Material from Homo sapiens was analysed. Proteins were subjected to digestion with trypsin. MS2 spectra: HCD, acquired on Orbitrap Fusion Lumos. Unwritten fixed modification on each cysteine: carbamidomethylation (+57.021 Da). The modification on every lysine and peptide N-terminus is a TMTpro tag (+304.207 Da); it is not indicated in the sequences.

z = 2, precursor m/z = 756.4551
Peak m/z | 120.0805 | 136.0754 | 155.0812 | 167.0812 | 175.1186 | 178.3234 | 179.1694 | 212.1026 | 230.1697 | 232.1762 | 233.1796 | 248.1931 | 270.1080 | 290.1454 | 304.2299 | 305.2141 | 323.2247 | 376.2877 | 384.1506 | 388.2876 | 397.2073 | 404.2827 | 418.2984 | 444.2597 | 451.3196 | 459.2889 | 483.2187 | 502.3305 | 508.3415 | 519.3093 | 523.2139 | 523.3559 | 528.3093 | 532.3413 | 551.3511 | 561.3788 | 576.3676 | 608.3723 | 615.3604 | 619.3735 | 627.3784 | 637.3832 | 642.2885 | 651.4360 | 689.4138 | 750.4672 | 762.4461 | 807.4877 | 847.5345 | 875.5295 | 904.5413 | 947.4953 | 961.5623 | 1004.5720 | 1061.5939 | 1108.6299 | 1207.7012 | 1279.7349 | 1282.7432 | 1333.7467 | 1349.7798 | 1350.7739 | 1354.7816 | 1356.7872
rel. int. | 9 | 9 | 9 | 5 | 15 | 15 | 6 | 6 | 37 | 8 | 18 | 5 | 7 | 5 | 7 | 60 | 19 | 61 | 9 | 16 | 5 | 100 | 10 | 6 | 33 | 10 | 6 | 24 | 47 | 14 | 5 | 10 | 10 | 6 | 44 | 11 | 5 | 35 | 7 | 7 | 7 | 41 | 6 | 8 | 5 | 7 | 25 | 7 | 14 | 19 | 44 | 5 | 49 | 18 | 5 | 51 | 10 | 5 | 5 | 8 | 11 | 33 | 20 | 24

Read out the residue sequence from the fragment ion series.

Precursor m/z = 756.4551, charge = 2+, neutral mass = 1510.896 Da.

Reading from the C-terminal end, the y series starts at water plus a proton (19.018):
y1 451.3196: +432.3018 = K(+304.21)
y2 508.3415: +57.0219 = G
y3 637.3832: +129.0417 = E
y4 750.4672: +113.0840 = L/I
y5 807.4877: +57.0205 = G
y6 904.5413: +97.0536 = P
y7 961.5623: +57.0210 = G
y8 1108.6299: +147.0676 = F
Going from the last y ion to the whole peptide (MH+): 403.27 = V with the terminal +304.21

The b series goes from the N-terminus, and its starting value is a proton (1.007):
b1 404.2827: +403.2754 = V with the terminal +304.21
b2 551.3511: +147.0684 = F
b3 608.3723: +57.0212 = G
b5 762.4461: +154.0738 = maybe G + P; order not shown
b6 875.5295: +113.0834 = L/I
b7 1004.5720: +129.0425 = E
b8 1061.5939: +57.0219 = G
Last b ion to MH+ minus water: 432.30 = K(+304.21)

Peptide: VFGPGIEGK | calculated mass: 1510.900 Da. Note that the steps do not separate L from I.

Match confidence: 99%
Peak annotations: 120.0805 [immonium F], 155.0812 [GP internal], 212.1026 [GPG internal], 305.2141 [intact tag], 376.2877 [a1], 397.2073 [PGIE internal], 404.2827 [b1], 444.2597 [y6-NH3++], 451.3196 [y1], 508.3415 [y2], 523.3559 [a2], 551.3511 [b2], 608.3723 [b3], 619.3735 [y3-H2O], 637.3832 [y3], 750.4672 [y4], 762.4461 [b5], 807.4877 [y5], 847.5345 [a6], 875.5295 [b6], 904.5413 [y6], 961.5623 [y7], 1004.5720 [b7], 1061.5939 [b8], 1108.6299 [y8]